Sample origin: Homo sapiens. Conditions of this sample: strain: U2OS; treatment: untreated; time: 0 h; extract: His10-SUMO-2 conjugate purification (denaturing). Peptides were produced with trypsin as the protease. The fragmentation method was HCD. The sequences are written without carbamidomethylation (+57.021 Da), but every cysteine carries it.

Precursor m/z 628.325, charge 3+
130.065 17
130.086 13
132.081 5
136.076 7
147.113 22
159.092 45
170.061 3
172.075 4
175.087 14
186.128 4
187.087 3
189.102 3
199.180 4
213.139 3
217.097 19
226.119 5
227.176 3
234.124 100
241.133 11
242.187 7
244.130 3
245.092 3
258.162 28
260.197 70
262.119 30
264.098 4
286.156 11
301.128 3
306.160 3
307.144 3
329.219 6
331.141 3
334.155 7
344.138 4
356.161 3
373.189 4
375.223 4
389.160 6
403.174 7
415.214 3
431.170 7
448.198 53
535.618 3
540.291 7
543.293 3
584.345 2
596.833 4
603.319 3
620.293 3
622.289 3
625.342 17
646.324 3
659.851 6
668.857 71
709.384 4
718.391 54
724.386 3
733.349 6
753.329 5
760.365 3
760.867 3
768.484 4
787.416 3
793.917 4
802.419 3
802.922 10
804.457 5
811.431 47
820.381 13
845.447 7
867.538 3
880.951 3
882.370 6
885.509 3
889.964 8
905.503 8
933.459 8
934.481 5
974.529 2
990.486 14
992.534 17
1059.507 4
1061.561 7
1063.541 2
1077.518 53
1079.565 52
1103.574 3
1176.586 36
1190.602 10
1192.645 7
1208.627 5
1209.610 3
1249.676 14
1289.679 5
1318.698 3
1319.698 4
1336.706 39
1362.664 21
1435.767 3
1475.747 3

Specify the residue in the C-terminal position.
K, lysine.

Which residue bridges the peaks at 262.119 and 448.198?
Here the gap is 186.079, a match for tryptophan (W) with its residue mass of 186.079.

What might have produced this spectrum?
NFWVSGLSSTTRATDLK
Confidence: very strong, 99%

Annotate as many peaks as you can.
130.086 = y1-NH3; 147.113 = y1; 159.092 = imm(W); 226.119 = internal VSG-H2O; 234.124 = a2; 242.187 = y2-H2O; 244.130 = internal VSG; 245.092 = b2-NH3; 258.162 = internal WV-CO; 260.197 = y2; 262.119 = b2; 286.156 = internal WV; 306.160 = internal FW-CO; 334.155 = internal FW; 373.189 = internal WVS; 375.223 = y3; 431.170 = b3-NH3; 448.198 = b3; 540.291 = y10++; 596.833 = y11++; 625.342 = y12++; 659.851 = y13-H2O++; 668.857 = y13++; 709.384 = y14-H2O++; 718.391 = y14++; 802.419 = y15-H2O++; 802.922 = y15-NH3++; 804.457 = y7; 811.431 = y15++; 905.503 = y8; 974.529 = y9-H2O; 992.534 = y9; 1061.561 = y10-H2O; 1079.565 = y10; 1192.645 = y11; 1249.676 = y12; 1318.698 = y13-H2O; 1319.698 = y13-H2O M+1; 1336.706 = y13; 1435.767 = y14

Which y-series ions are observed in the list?
y1, y2, y3, y7, y8, y9, y10, y11, y12, y13, y14 and y15.